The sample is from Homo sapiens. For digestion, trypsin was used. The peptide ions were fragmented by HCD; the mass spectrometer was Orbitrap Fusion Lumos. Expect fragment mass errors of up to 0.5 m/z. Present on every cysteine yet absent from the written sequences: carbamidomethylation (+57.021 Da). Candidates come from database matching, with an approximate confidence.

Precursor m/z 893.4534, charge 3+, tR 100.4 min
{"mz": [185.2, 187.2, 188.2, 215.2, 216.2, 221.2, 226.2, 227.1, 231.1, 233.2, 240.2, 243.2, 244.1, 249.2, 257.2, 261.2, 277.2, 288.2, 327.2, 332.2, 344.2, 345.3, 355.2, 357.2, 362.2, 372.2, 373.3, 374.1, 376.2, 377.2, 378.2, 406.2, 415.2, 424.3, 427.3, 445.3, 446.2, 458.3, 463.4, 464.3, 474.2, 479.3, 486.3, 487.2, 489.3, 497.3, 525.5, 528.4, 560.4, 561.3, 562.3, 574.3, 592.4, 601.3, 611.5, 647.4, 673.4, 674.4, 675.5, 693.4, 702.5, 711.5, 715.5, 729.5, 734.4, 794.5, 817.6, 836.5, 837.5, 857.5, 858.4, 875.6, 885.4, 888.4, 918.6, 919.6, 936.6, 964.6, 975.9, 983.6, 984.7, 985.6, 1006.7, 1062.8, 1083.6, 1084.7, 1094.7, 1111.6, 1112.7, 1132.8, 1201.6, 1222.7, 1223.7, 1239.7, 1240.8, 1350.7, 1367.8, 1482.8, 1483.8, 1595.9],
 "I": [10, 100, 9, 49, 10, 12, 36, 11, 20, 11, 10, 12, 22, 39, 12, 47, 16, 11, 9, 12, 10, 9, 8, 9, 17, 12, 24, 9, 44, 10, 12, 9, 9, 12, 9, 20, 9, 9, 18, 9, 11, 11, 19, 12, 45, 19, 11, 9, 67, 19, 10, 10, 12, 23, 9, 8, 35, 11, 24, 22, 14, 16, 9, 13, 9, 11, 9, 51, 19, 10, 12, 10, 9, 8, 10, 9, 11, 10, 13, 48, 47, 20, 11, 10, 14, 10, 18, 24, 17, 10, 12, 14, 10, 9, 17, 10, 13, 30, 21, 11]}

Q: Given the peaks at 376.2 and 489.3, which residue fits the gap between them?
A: The interval measures 113.1 and matches leucine or isoleucine (L/I), residue mass 113.1.

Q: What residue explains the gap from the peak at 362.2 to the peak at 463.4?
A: The gap amounts to 101.2; the matching residue is threonine (T) at residue mass 101.0.

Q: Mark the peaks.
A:
| m/z | ion |
|---|---|
| 261.2 | y2 +NK |
| 376.2 | y3 +D |
| 489.3 | y4 +L |
| 560.4 | y5 +A |
| 673.4 | y6 +L |
| 836.5 | y7 +Y |
| 983.6 | y8 +F |
| 1111.6 | y9 +Q |
| 1239.7 | y10 +Q |
| 1367.8 | y11 +Q |
| 1482.8 | y12 +D |
| 1595.9 | y13 +I |
| 215.2 | b2 +TI |
| 362.2 | b3 +F |
| 463.4 | b4 +T |
| 1083.6 | b9 |
| 243.2 | y2-H2O |
| 244.1 | y2-NH3 |
| 1222.7 | y10-NH3 |
| 1350.7 | y11-NH3 |
| 344.2 | b3-H2O |
| 445.3 | b4-H2O |
| 693.4 | b6-H2O |
| 647.4 | b11-H2O²⁺ |
| 187.2 | a2 |
| 711.5 | b6 or b12-H2O²⁺ |
| 377.2 | y3 isotope |
| 561.3 | y5 isotope |
| 674.4 | y6 isotope |
| 837.5 | y7 isotope |
| 1084.7 | b9 isotope |
| 1112.7 | y9 isotope |
| 1223.7 | y10-NH3 isotope |
| 1483.8 | y12 isotope |

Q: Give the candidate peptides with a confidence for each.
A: TIFTFTPQFIDQQQFYLALDNK
Confidence in the match: confident

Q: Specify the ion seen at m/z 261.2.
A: The peak at m/z 261.2 belongs to y2, i.e. the last 2 residues (NK), charge 1+.

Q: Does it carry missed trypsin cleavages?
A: No.

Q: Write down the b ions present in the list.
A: b2, b3, b4 and b9.

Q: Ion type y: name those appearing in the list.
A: y2, y3, y4, y5, y6, y7, y8, y9, y10, y11, y12 and y13.